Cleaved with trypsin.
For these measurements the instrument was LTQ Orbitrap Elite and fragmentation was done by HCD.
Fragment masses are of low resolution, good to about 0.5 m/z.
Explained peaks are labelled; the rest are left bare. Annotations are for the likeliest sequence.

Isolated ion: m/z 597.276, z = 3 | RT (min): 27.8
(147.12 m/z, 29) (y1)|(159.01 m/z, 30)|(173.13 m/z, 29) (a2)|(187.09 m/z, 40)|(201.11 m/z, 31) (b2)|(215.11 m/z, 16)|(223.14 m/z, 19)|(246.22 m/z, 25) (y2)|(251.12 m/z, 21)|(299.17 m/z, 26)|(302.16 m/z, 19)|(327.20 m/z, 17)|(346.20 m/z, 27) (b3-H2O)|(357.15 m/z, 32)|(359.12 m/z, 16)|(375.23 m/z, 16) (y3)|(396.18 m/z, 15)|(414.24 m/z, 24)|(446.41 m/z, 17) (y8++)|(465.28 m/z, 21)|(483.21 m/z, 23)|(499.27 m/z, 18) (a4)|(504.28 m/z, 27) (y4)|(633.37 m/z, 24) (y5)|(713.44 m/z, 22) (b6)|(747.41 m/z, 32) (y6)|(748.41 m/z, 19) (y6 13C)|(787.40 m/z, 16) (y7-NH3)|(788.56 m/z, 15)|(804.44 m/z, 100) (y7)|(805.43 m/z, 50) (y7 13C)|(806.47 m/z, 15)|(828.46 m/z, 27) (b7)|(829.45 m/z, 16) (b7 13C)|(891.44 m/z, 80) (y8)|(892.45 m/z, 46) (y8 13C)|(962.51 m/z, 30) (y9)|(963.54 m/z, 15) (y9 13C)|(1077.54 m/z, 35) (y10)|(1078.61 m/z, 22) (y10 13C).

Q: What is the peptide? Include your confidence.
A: ISYYSVDASGNEEEVK - 99%

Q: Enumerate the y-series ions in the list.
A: y1, y2, y3, y4, y5, y6, y7, y8, y9 and y10.

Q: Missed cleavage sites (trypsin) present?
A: Missed cleavages: none.

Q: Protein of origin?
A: Fibronectin type III domain protein (Ccel_0648, B8I7A5, Ruminiclostridium cellulolyticum), residues 1422 to 1437.

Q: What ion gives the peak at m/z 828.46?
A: The ion b7 accounts for m/z 828.46: the first 7 residues (ISYYSVD), charge 1+.